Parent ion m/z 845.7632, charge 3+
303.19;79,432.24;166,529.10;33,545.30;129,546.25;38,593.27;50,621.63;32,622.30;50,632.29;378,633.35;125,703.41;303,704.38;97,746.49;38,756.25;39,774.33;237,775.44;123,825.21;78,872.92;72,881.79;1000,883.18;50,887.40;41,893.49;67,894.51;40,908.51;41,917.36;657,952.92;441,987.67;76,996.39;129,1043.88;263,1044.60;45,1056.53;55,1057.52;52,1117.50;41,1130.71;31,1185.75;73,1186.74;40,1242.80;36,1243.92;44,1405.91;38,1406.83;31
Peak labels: y2 +QR 303.19, y3 +E 432.24, y4 +I 545.30, y5 +S 632.29, y6 +A 703.41, y7 +A 774.33, y8 +L 887.40, y10 +DQ 1130.71, b4 746.49, b5 +F 893.49, b6 +Y 1056.53, b7 +E 1185.75, b12++ 881.79, b13++ +A 917.36, b14++ +A 952.92, b15++ +S 996.39, b16-H2O++ or b16-NH3++ 1043.88, y4 isotope 546.25, y5 isotope 633.35, y6 isotope 704.38, y7 isotope 775.44, b5 isotope 894.51, b7 isotope 1186.74
Interpretation: [+229.1629]-LFQQFYEGYDQLAASIEQR
Confidence: 99%
Mods: a TMT 6/10/11-plex tag on the N-terminus | Formula: C113[13C]4H172N27[15N]O35 | Error: +1.3 ppm | Intensity explained: 85% | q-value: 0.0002 | Protein match: aspartyl aminopeptidase (PAPYR_2883, A0ABQ8UV87) | Organism: Paratrimastix pyriformis

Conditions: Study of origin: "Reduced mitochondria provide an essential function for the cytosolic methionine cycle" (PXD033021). Species sampled: Paratrimastix pyriformis. Sample details: material: cells; tmt channels: differential centrifugation subcellular fractions (LOPIT). Enzymatic digestion was performed using trypsin. Measured on Orbitrap Fusion (CID). Fragment tolerance: 0.5 m/z.